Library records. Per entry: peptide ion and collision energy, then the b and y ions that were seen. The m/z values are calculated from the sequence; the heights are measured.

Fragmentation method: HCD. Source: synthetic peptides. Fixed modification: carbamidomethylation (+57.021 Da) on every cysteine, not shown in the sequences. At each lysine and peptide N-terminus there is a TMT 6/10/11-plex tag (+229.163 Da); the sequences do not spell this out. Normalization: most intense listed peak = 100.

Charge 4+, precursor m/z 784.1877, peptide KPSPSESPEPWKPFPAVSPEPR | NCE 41
175.119 : 33% y1+
272.172 : 100% y2+
294.218 : 12% b1++
342.744 : 3% b2++
386.260 : 24% b3++
426.732 : 1% y8++
478.302 : 15% b5++
498.267 : 13% y4+
500.267 : 3% y9++
542.824 : 48% b6++
585.299 : 12% y5+
586.340 : 48% b7++
587.428 : 57% b1+
634.866 : 5% b8++
680.057 : 12% b12+++
684.367 : 8% y6+
699.387 : 32% b9++
712.408 : 2% b13+++
727.422 : 11% y11++
747.914 : 7% b10++
755.405 : 7% y7+
761.431 : 7% b14+++
771.513 : 7% b3+
817.461 : 3% b16+++
820.462 : 4% y12++
840.953 : 3% b11++
852.457 : 43% y8+
868.988 : 20% y13++
933.509 : 2% y14++
982.036 : 5% y15++
999.526 : 13% y9+
1019.582 : 6% b12++
1025.552 : 3% y16++
1084.640 : 11% b6+
1096.579 : 90% y10+
1171.672 : 13% b7+
1182.115 : 2% y19++
1397.768 : 8% b9+
1453.836 : 3% y11+

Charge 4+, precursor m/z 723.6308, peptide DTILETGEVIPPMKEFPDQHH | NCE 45
156.077 : 99% y1+
293.136 : 9% y2+
345.197 : 29% b1+
421.194 : 4% y3+
446.245 : 62% b2+
536.221 : 1% y4+
559.329 : 100% b3+
633.274 : 7% y5+
672.413 : 66% b4+
747.872 : 3% y10++
780.342 : 2% y6+
796.398 : 4% y11++
801.456 : 41% b5+
902.503 : 9% b6+
959.525 : 22% b7+
1088.567 : 25% b8+
1187.636 : 3% b9+

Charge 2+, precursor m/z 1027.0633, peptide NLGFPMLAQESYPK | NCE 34
344.213 : 28% b1+
376.276 : 12% y1+
457.297 : 20% b2+
473.328 : 100% y2+
514.319 : 32% b3+
636.392 : 12% y3+
661.387 : 52% b4+
696.873 : 1% y10++
723.424 : 16% y4+
852.466 : 8% y5+
889.480 : 12% b6+
980.525 : 7% y6+
1002.564 : 10% b7+
1051.562 : 8% y7+
1073.602 : 7% b8+
1164.646 : 4% y8+
1201.660 : 3% b9+
1330.703 : 2% b10+
1392.740 : 10% y10+
1417.735 : 3% b11+
1580.798 : 2% b12+
1596.829 : 2% y12+

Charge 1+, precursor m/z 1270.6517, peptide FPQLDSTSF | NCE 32
253.118 : 1% y2+
354.166 : 1% y3+
377.239 : 100% b1+
474.291 : 8% b2+
602.350 : 49% b3+
669.309 : 4% y6+
715.434 : 28% b4+
797.368 : 1% y7+
830.461 : 91% b5+
894.420 : 48% y8+
917.493 : 24% b6+
1018.541 : 19% b7+
1105.573 : 12% b8+

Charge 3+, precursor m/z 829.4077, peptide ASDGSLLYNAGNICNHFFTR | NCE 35
175.119 : 31% y1+
276.167 : 8% y2+
301.207 : 13% b1+
388.239 : 4% b2+
423.235 : 16% y3+
503.266 : 26% b3+
560.288 : 8% b4+
570.303 : 16% y4+
647.320 : 62% b5+
707.362 : 12% y5+
760.404 : 100% b6+
821.405 : 9% y6+
873.488 : 76% b7+
981.436 : 29% y7+
1036.551 : 19% b8+
1094.520 : 11% y8+
1150.594 : 11% b9+
1208.563 : 7% y9+
1265.584 : 32% y10+
1336.621 : 17% y11+
1392.696 : 6% b12+
1450.664 : 16% y12+
1505.780 : 6% b13+
1613.728 : 5% y13+

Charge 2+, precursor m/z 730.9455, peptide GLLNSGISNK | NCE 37
287.192 : 53% b1+
376.276 : 50% y1+
400.276 : 100% b2+
490.319 : 29% y2+
513.360 : 58% b3+
577.351 : 79% y3+
627.403 : 54% b4+
690.435 : 13% y4+
714.435 : 27% b5+
747.456 : 41% y5+
771.456 : 46% b6+
834.488 : 38% y6+
884.540 : 30% b7+
948.531 : 47% y7+
971.572 : 16% b8+
1061.615 : 31% y8+
1085.615 : 12% b9+
1174.699 : 8% y9+

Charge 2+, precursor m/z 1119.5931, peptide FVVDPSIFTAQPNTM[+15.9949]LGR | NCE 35
175.119 : 3% y1+
232.140 : 1% y2+
345.224 : 2% y3+
377.239 : 35% b1+
476.307 : 34% b2+
575.375 : 18% b3+
690.402 : 100% b4+
804.403 : 3% y7+
874.487 : 6% b6+
932.462 : 1% y8+
987.571 : 6% b7+
1104.547 : 2% y10+
1134.640 : 4% b8+
1235.687 : 3% b9+
1251.615 : 3% y11+
1306.724 : 4% b10+
1434.783 : 7% b11+
1548.784 : 16% y14+
1663.811 : 2% y15+
1762.879 : 2% y16+